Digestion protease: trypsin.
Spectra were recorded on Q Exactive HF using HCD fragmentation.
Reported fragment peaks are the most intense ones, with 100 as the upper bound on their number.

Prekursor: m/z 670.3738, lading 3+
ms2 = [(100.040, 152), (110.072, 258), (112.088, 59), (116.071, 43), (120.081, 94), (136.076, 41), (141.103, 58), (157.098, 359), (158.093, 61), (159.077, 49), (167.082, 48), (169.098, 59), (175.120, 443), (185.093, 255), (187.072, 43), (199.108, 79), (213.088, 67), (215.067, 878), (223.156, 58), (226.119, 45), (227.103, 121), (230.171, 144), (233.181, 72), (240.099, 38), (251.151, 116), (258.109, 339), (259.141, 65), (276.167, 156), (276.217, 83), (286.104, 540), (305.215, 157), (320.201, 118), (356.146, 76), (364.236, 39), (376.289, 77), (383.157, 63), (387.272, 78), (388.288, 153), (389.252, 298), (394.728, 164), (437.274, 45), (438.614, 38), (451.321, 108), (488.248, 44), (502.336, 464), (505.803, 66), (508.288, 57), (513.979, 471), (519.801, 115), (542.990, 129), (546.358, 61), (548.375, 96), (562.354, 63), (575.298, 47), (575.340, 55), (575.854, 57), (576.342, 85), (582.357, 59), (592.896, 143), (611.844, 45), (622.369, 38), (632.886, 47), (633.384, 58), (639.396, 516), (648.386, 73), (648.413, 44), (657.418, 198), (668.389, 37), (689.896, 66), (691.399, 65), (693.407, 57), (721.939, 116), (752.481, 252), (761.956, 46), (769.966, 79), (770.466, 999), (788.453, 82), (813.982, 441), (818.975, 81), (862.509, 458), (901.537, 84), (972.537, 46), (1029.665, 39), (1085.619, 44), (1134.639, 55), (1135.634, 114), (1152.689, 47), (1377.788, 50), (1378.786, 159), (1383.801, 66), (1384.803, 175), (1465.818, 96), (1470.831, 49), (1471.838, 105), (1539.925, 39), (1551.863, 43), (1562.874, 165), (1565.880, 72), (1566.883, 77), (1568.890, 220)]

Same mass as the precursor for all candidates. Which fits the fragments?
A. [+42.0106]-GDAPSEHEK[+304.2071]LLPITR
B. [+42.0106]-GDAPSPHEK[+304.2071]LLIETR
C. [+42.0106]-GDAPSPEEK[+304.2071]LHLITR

(C)

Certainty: confident
Peaks accounted for: 100.040: b1, 110.072: Imm-H, 112.088: Imm-R-NH3, 141.103: internal AP-CO, 157.098: internal PS-CO, 158.093: y1-NH3, 167.082: internal PS-H2O, 169.098: internal AP, 175.120: y1, 185.093: internal PS, 187.072: a2, 199.108: internal PE-CO, 215.067: b2, 223.156: internal LH-CO, 227.103: internal PE, 251.151: internal LH, 258.109: a3, 259.141: y2-NH3, 276.167: y2, 286.104: b3, 305.215: whole tag, 320.201: y5^2+, 356.146: internal PEE, 364.236: internal LHL, 383.157: b4, 389.252: y3, 502.336: y4, 562.354: internal EK[+304.2071], 575.340: y12^3+, 592.896: y7^2+, 622.369: y5-NH3, 639.396: y5, 648.413: y8-H2O^2+, 657.418: y8^2+, 691.399: internal EEK[+304.2071], 721.939: y9^2+, 752.481: y6, 761.956: y10-NH3^2+, 770.466: y10^2+, 788.453: internal PEEK[+304.2071], 813.982: y11^2+, 862.509: y12^2+, 901.537: internal PEEK[+304.2071]L, 972.537: internal PSPEEK[+304.2071], 1539.925: y10